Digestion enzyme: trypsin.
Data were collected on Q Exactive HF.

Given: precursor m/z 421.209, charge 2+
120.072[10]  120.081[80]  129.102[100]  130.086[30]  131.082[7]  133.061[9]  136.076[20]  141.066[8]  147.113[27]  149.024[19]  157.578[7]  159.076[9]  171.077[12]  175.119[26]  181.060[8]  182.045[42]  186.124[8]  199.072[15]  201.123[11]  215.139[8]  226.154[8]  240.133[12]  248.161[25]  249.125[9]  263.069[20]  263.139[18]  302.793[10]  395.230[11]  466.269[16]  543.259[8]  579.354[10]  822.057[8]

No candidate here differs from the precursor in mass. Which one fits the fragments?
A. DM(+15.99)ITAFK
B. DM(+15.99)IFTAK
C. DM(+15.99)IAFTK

Option: C; peptide: DM(+15.99)IAFTK. Matched b and y ions stand at 4 for A, 4 for B and 6 for C.

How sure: 99%
Identified fragments:
129.10  y1-H2O
120.08  Imm-F
130.09  y1-NH3
147.11  y1
248.16  y2
263.07  b2
466.27  y4
199.07  b2-CH4SO
395.23  y3
579.35  y5